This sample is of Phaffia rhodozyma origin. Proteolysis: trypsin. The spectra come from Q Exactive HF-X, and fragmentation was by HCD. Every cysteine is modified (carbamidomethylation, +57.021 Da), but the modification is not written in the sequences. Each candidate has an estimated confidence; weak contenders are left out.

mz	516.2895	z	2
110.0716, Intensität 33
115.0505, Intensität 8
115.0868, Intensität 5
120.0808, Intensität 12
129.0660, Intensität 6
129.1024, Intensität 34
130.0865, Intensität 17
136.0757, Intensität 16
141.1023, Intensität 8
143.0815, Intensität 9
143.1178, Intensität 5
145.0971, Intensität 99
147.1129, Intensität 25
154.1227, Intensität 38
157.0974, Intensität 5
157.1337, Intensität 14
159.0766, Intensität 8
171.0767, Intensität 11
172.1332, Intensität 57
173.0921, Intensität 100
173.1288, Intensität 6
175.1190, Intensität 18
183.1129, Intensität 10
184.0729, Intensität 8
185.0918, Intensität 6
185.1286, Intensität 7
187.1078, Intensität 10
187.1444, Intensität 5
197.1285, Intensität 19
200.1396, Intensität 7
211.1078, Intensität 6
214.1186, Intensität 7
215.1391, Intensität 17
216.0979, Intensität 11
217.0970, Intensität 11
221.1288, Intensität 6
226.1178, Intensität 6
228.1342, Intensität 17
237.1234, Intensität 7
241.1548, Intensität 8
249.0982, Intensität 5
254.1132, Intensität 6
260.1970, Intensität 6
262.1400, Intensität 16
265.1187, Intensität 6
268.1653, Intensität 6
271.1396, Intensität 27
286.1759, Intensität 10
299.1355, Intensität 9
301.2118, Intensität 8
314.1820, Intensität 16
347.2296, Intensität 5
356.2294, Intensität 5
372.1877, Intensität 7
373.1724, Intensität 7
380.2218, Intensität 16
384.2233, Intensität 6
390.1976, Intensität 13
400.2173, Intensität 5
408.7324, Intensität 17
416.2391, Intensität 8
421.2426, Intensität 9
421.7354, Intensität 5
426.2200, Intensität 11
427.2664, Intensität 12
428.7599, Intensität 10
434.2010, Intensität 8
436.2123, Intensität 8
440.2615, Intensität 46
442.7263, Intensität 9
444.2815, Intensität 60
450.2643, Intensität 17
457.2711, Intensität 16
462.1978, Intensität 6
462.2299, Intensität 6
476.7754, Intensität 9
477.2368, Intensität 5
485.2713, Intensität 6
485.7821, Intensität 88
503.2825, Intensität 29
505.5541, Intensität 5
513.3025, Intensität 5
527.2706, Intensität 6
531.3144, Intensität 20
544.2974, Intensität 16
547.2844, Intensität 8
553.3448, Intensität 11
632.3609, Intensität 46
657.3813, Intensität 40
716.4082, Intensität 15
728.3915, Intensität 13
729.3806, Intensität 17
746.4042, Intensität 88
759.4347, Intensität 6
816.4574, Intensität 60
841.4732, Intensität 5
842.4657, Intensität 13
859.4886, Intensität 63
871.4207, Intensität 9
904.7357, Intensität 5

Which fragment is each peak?
- 129.1024: y1-H2O
- 130.0865: y1-NH3
- 145.0971: a2
- 147.1129: y1
- 173.0921: b2
- 260.1970: y2
- 268.1653: b3-H2O
- 286.1759: b3
- 347.2296: y3
- 373.1724: int TSPS
- 400.2173: b4
- 421.2426: y8-H2O²⁺
- 421.7354: y8-NH3²⁺
- 444.2815: y4
- 513.3025: y5-H2O
- 531.3144: y5
- 632.3609: y6
- 728.3915: y7-H2O
- 729.3806: y7-NH3
- 746.4042: y7
- 841.4732: y8-H2O
- 842.4657: y8-NH3
- 859.4886: y8

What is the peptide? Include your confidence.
{"TALNTSPSLK": 0.99}
Probable second peptide in the scan: TGGTYIPPAR, charge 2, m/z 516.78; its peaks: b2 159.0766, y1 175.1190, b3 216.0979, y4 440.2615, y5 553.3448, y6 716.4082